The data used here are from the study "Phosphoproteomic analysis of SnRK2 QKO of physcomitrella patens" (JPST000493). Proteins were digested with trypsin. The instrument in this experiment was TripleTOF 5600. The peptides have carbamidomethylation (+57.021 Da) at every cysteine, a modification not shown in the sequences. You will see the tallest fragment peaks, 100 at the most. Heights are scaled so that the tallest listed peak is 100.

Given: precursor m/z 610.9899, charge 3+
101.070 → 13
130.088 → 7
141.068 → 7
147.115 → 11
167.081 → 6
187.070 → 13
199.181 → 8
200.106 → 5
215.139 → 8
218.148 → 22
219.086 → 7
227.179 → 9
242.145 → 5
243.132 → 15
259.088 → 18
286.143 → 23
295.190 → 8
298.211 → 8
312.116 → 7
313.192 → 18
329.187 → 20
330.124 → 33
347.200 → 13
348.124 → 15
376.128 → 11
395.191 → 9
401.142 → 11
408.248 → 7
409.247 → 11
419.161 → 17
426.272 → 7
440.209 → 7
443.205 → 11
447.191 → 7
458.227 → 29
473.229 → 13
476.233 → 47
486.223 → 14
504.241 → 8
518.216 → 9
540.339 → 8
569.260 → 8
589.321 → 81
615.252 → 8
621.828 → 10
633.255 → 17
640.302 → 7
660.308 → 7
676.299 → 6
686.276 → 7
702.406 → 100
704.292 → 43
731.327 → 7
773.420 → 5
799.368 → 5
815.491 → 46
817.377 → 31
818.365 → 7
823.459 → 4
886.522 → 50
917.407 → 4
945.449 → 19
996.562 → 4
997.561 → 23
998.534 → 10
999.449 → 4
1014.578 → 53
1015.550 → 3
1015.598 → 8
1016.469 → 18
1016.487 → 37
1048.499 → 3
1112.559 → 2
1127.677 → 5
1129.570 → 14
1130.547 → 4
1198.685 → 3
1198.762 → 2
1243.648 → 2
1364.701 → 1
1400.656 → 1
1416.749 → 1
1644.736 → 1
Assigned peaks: y1 +K 147.115, y2 +A 218.148, y4 +EE 476.233, y5 +I 589.321, y6 +L 702.406, y7 +L 815.491, y7^2 408.248, y8 +A 886.522, y9 +Q 1014.578, y10 +I 1127.677, y11 +A 1198.685, y14^2 +AEM[Oxidation] 773.420, b2 +AD 187.070, b3 +V 286.143, b5 +AE 486.223, b6 +M[Oxidation] 633.255, b7 +A 704.292, b8 +I 817.377, b9 +Q 945.449, b10 +A 1016.469, b11 +L 1129.570, y1-NH3 130.088, y3-H2O 329.187, y4-H2O 458.227, y9-H2O 996.562, y9-NH3 997.561, b6-CH4SO 569.260, b6-H2O 615.252, b7-H2O 686.276, b8-H2O 799.368, b10-NH3 999.449, a7 676.299, int. IE-CO 215.139, int. IE 243.132, int. ALL 298.211, int. AEM[Oxidation] 348.124, int. AEM[Oxidation]A 419.161, int. IQAL 426.272, int. VAEM[Oxidation] 447.191, imm Q 101.070
Candidates: {"ADVAEM[Oxidation]AIQALLIEEAK": "99%"}
Modifications: oxidation on M6
Formula: C79H135N19O28S
Error: +1.9 ppm
Share of listed intensity explained: 70%
Cleavages seen: 13 of 16
Precursor neutral mass: 1829.948 Da